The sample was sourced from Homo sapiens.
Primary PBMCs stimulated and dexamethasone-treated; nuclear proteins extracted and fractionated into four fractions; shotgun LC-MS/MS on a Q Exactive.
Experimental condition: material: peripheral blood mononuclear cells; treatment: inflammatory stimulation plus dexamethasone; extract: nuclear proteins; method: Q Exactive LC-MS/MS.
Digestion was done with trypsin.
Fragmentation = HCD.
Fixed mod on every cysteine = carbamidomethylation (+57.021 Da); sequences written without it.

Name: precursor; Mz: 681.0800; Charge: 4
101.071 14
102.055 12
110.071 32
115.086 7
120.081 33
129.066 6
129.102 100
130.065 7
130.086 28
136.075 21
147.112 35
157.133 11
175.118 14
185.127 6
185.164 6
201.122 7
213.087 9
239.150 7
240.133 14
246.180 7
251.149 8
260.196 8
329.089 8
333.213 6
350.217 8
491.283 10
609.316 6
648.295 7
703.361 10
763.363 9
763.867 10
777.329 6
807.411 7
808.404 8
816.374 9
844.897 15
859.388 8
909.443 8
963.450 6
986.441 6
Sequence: KQEDFEQKYNFRFEEPDSASVK - 90%
PTMs: none | Theoretical neutral mass: 2720.2718 Da | Precursor mass error: +7.0 ppm | Explained intensity: 64% | Bond coverage: 9 of 21 | Protein: Protein KRI1 homolog (KRI1, Q8N9T8) | Location: 290-311 | Precursor neutral mass: 2720.291 Da
Marked peaks: 101.071 -> imm Q | 102.055 -> imm E | 120.081 -> b2-H2O++ | 129.102 -> y1-H2O+ | 130.086 -> y1-NH3+ | 136.075 -> imm Y | 147.112 -> y1+ | 239.150 -> b2-H2O+ | 240.133 -> b2-NH3+ | 246.180 -> y2+ | 333.213 -> y3+ | 491.283 -> y5+ | 648.295 -> b5+ | 703.361 -> y7+ | 763.363 -> y13++ | 763.867 -> y13++ iso1 | 777.329 -> b6+ | 844.897 -> y14++